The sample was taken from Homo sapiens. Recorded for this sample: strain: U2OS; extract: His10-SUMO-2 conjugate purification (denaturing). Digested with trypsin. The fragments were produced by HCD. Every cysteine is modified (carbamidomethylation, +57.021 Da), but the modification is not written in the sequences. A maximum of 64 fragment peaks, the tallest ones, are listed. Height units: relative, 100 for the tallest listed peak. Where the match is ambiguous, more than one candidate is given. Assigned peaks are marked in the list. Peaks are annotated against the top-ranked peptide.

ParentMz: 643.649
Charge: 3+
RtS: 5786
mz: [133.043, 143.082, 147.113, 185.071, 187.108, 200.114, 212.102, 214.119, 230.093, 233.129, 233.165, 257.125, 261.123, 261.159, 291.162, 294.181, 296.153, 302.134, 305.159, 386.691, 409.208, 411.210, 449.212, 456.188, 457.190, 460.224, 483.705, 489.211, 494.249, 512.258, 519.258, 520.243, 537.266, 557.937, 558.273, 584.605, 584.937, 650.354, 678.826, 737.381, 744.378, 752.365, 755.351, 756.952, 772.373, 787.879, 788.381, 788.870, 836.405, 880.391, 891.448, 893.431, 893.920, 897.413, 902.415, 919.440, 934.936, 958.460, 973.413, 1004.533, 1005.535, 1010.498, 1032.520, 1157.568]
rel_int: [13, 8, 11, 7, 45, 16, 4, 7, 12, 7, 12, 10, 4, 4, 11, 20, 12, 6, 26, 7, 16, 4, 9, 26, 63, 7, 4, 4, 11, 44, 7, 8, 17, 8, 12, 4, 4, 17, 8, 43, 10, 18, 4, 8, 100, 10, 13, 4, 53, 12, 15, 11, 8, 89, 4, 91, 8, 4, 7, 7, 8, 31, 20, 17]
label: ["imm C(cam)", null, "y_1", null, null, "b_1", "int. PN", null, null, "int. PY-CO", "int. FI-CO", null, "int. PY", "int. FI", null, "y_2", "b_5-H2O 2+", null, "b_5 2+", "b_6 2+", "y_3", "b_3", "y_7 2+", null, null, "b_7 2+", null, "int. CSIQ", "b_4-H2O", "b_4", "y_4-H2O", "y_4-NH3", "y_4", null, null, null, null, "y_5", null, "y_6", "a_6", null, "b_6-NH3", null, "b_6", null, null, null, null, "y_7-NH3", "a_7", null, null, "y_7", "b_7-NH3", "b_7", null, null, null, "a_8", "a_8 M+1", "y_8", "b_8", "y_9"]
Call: (+43.01)-RPNTPYFICSIQDFK [0.99]
Modifications: carbamylation on the N-terminus
Elemental formula: C87H129N23O25S
Calculated monoisotopic mass: 1927.9251 Da
Explained intensity: 66%
Taxon: Homo sapiens